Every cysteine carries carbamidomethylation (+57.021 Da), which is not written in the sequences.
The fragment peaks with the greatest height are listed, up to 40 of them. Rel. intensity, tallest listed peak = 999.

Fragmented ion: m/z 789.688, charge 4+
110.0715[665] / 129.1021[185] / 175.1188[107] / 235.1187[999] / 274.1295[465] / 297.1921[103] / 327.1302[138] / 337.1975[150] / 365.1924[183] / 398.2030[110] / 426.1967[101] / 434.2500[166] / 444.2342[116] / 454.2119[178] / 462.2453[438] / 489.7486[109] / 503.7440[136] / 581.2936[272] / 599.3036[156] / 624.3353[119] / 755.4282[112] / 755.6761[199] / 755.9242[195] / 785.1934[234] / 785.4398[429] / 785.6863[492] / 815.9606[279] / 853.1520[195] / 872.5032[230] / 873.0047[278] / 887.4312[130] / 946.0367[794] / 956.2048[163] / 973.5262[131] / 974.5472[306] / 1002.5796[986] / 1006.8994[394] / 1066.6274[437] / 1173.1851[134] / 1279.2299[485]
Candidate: HPGGLHPDNVKLFLFQLLRGLSYIHQR, 90%
Mods: none
Chemical formula: C147H227N43O35
Matched intensity: 92%
Source protein: Cyclin-dependent kinase 14 (CDK14, O94921)
Measured neutral mass: 3154.723 Da
Stretches of unproven order: G3-L5, P7-D8, N9-V10, F15-R19, G20-Q26
Assigned peaks: immonium H at 110.07; y1 at 175.12; b2 at 235.12; b3-H2O at 274.13; PDN internal at 327.13; GGLH internal at 365.19; PDNV internal at 426.20; a5 at 434.25; b5-H2O at 444.23; b9-H2O^2 at 454.21; b5 at 462.25; b10-H2O^2 at 503.74; b6-H2O at 581.29; b6 at 599.30; b12-H2O^2 at 624.34; y26^4 at 755.43; y26^4 iso1 at 755.68; y26^4 iso2 at 755.92; parent-H2O^4 at 785.19; parent-NH3^4 at 785.44; parent-NH3^4 iso1 at 785.69; y13^2 at 815.96; y21^3 at 853.15; y14^2 at 872.50; y14^2 iso1 at 873.00; y15^2 at 946.04; y8 at 973.53; y25^3 at 974.55; y16^2 at 1002.58; y26^3 at 1006.90; y17^2 at 1066.63; y19^2 at 1173.19; y21^2 at 1279.23

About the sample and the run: The origin of the sample is Homo sapiens. Cleavage enzyme: trypsin. Acquired with HCD fragmentation.